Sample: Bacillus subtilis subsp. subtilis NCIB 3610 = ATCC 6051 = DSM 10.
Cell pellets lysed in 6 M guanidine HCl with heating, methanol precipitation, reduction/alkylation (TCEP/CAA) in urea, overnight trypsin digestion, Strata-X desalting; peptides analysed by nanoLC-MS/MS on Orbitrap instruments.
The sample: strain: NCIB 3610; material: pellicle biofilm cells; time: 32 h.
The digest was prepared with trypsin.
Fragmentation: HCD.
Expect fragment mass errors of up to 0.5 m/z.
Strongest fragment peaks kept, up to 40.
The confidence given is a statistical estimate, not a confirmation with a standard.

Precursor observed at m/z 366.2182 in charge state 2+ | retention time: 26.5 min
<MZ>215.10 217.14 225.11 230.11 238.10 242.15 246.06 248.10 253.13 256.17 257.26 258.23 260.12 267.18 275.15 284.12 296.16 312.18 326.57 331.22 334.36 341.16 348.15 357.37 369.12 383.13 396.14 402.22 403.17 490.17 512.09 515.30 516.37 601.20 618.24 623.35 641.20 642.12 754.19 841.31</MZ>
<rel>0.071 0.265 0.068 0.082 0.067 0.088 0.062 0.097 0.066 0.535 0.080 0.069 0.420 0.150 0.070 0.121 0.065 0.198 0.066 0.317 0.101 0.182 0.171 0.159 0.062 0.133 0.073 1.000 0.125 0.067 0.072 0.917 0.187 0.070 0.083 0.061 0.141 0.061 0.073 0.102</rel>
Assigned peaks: y2 +IK (260.12), y3 +A (331.22), y4 +A (402.22), y5 +L (515.30), b2 +DT (217.14), y2-18 (242.15), b3-18 (312.18), b4-18 (383.13), p-18^2+ (357.37), y4 M+1 (403.17), y5 M+1 (516.37)
Candidate: DTLAAIK, probability 98%
Molecular formula: C32H58N8O11 | Precursor mass error: -0.9 ppm | Explained intensity: 56% | Bonds covered: 4 of 6 | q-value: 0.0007 | From protein: ABC transporter glutamine-binding protein GlnH (glnH, O34563) | Protein positions: 37-43 | Precursor neutral mass: 730.422 Da